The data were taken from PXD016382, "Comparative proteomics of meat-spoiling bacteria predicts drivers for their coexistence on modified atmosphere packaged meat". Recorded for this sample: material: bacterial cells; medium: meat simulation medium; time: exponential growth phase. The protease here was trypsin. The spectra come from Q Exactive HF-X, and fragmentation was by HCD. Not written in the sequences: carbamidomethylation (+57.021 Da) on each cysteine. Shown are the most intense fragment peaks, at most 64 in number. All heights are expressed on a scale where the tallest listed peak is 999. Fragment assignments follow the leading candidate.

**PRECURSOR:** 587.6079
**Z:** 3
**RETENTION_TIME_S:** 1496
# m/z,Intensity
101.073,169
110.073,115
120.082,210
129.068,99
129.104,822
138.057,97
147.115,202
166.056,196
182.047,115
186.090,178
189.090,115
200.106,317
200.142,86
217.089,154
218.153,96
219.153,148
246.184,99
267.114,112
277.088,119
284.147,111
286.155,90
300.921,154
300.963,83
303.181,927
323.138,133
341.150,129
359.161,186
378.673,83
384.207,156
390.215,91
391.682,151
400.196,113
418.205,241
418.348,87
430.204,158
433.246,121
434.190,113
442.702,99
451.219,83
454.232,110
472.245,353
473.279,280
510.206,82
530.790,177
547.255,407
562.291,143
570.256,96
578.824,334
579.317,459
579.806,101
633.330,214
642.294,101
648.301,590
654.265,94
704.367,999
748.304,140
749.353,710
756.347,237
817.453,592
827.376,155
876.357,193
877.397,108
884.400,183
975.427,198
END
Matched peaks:
- y2, 303.181
- y3, 418.205
- y4, 547.255
- y5, 648.301
- y6, 749.353
- b3, 384.207
- b5, 642.294
- b6^2, 378.673
- b7, 827.376
- b8, 884.400
- b8^2, 442.702
- y2-NH3, 286.155
- y3-H2O, 400.196
- y7-H2O^2, 430.204
- b8-NH3^2, 434.190
- a2, 219.153
- imm(Q), 101.073
- imm(H), 110.073
- imm(F), 120.082
Matches: {"FVHEENAGQTTEDQR": "confident, 99%"}
Modified residues: none
Precursor mass error: +14.6 ppm
Backbone bonds with an ion: 10 of 14
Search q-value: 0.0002
Source protein: Helicase-exonuclease AddAB subunit AddB (addB, A0AAW9K0A0)
Measured neutral mass: 1759.802 Da